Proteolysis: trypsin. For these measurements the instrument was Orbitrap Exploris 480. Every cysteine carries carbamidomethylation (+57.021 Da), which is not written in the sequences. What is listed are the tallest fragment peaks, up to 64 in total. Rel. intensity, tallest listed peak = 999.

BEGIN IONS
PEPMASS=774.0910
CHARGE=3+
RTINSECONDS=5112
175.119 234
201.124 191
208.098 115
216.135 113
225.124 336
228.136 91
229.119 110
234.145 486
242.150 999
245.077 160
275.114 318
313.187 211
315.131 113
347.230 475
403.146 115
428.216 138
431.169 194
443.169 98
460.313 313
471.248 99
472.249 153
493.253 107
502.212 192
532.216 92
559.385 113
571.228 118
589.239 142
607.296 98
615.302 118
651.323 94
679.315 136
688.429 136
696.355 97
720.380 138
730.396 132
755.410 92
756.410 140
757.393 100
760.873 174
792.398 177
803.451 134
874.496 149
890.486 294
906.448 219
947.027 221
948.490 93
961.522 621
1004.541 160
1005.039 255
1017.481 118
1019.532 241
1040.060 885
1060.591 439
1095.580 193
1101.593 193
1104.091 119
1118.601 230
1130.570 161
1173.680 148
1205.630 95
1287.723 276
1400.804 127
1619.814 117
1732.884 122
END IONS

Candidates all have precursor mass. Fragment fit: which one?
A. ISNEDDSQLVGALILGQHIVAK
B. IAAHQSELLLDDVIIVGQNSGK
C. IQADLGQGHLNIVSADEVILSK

Best fit: C
The counts of b and y ions that match are 3 for A, 1 for B and 20 for C.

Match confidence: 99%
Matched peaks: 201.124 is internal-LS, 216.135 is y2-18, 225.124 is b2-17, 228.136 is internal-LN, 229.119 is internal-DL, 234.145 is y2, 242.150 is b2, 245.077 is internal-DE, 313.187 is b3, 315.131 is internal-QAD, 347.230 is y3, 403.146 is internal-SADE, 428.216 is b4, 460.313 is y4, 559.385 is y5, 688.429 is y6, 803.451 is y7, 874.496 is y8, 890.486 is y17(2+), 947.027 is y18(2+), 961.522 is y9, 1004.541 is y19(2+), 1005.039 is y19(2+)+i, 1040.060 is y20(2+), 1060.591 is y10, 1095.580 is y21-17(2+), 1104.091 is y21(2+), 1130.570 is b11-17, 1173.680 is y11, 1287.723 is y12, 1400.804 is y13